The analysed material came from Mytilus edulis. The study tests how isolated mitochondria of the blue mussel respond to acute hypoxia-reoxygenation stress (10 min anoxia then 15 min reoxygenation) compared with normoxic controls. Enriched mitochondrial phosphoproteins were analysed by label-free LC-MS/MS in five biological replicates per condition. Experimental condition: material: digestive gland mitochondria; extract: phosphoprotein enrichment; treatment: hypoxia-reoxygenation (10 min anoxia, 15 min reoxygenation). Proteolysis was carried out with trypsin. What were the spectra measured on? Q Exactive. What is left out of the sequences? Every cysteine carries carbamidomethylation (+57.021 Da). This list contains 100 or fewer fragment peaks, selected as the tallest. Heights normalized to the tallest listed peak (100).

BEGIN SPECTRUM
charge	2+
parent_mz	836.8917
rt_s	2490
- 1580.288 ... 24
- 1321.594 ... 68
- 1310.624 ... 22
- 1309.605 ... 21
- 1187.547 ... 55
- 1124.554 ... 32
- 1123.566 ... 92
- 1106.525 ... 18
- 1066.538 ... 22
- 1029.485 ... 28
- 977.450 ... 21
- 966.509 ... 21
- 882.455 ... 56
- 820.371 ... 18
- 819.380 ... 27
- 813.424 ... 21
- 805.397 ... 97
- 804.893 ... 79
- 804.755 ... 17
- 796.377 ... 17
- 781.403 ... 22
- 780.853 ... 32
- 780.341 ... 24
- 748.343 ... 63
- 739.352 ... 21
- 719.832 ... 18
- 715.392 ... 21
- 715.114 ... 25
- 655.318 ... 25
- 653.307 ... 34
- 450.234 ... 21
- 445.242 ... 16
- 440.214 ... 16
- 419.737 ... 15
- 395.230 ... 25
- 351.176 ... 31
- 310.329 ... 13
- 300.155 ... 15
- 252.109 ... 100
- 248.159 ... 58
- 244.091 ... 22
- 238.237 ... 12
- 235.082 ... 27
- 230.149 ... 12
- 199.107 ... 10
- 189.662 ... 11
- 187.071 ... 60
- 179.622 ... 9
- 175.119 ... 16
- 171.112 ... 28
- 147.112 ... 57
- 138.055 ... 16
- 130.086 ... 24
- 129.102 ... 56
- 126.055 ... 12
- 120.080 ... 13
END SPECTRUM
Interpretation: LGEGEGTM(ox)TKEEFTK
Reliability: very strong
Elemental formula: C70H113N17O28S
Monoisotopic mass: 1671.7662 Da
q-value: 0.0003
Precursor neutral mass: 1671.769 Da
Marked peaks: Imm-F at 120.080, y1-H2O at 129.102, y1-NH3 at 130.086, y1 at 147.112, b2 at 171.112, y2-H2O at 230.149, int GEG at 244.091, y2 at 248.159, b3 at 300.155, y3 at 395.230, y5 at 653.307, y14-CH4SO++ at 748.343, y14++ at 780.341, y6 at 781.403, y7 at 882.455, y8 at 1029.485, y9-CH4SO at 1066.538, y10 at 1187.547